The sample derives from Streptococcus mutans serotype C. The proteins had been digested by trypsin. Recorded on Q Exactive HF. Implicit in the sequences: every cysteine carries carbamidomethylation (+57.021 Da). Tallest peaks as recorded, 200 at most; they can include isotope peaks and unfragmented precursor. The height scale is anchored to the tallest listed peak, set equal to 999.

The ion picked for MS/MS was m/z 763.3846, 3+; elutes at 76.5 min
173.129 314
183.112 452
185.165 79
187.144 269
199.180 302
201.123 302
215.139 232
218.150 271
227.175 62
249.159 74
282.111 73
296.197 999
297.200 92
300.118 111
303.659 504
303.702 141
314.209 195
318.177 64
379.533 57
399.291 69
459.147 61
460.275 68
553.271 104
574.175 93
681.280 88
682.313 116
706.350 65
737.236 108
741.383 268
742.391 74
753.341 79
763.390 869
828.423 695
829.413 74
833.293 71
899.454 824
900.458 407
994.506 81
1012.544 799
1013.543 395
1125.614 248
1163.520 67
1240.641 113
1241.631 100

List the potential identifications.
VTLIYDDNNDILASGSHLEAK
Confidence: 0.99

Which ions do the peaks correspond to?
* 218.150 = y2
* 460.275 = y4
* 741.383 = y7
* 828.423 = y8
* 899.454 = y9
* 1012.544 = y10
* 1125.614 = y11
* 1240.641 = y12
* 201.123 = b2
* 314.209 = b3
* 1163.520 = b10
* 183.112 = b2-H2O
* 296.197 = b3-H2O
* 173.129 = a2
* 763.390 = precursor+++
* 187.144 = internal TL-CO
* 199.180 = internal LI-CO
* 215.139 = internal TL
* 227.175 = internal LI
* 459.147 = internal DDNN
* 297.200 = b3-H2O isotope
* 742.391 = y7 isotope
* 900.458 = y9 isotope
* 1013.543 = y10 isotope

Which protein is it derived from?
DNA/RNA non-specific endonuclease (IGS65_001095, A0AAX1K343), residues 242 to 262.

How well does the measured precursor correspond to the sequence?
The theoretical value, m/z 763.3850, yields a relative error of -0.5 ppm.

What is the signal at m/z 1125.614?
The ion y11 accounts for m/z 1125.614: the last 11 residues (ILASGSHLEAK), charge 1+.

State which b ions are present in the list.
b2, b3 and b10.